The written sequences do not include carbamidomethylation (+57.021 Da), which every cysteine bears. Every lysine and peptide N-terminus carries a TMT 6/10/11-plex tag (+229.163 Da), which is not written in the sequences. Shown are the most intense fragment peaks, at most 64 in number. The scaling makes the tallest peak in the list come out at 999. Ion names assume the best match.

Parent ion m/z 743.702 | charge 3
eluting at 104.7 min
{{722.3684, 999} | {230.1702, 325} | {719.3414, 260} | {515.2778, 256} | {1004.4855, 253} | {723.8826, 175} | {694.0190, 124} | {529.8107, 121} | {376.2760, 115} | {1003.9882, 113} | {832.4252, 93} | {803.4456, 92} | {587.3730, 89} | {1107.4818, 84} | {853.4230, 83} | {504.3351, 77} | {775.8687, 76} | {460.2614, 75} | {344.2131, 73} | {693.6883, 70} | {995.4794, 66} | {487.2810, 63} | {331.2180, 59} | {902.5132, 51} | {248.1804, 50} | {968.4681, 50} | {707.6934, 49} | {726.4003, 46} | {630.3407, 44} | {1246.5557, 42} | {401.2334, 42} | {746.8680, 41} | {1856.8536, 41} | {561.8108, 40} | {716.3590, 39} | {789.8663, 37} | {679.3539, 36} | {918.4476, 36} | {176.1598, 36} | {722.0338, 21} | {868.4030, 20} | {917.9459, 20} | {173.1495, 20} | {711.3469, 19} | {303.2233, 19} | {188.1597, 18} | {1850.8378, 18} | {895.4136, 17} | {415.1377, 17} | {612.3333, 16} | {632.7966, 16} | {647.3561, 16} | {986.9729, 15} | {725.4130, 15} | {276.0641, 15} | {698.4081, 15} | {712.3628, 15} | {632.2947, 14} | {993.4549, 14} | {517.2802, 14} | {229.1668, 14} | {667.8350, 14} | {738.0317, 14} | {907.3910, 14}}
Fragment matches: y1 +K = 376.28, y2 +Q = 504.34, y7^2 = 561.81, b1 +T = 331.22, b2 +E = 460.26, b3 +G = 517.28, b5 +SD = 719.34, b6 +L = 832.43, b8 +CD = 1107.48, b9^2 +R = 632.29, b12^2 +VSE = 789.87, y3-CH4SO = 587.37, y5-CH4SO = 803.45, y6-CH4SO = 902.51, y7-CH4SO^2 = 529.81, b9-NH3 = 1246.56, a1 = 303.22, prec-CH4SO^3 = 722.37, prec-NH3^3 = 738.03, cleaved tag = 230.17, b9^2 iso1 = 632.80
Top hit: TEGSDLCDRVSEM[+15.9949]QK - very strong, 99%
Chemical formula: C84[13C]8H155N23[15N]2O34S2; Intensity explained: 55%; Cleavages seen: 10 of 14; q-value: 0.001; Source protein: Dolichyl-diphosphooligosaccharide--protein glycosyltransferase subunit 1 (RPN1, P04843); Protein positions: 539-553; Protein's organism: Homo sapiens; Precursor neutral mass: 2228.084 Da; Order not shown by the fragments: S4-D5, C7-D8, V10-E12

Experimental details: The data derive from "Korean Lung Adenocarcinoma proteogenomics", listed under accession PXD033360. Species sampled: Homo sapiens. Proteins were cut into peptides with trypsin. Precursors were fragmented using HCD; instrument: Q Exactive.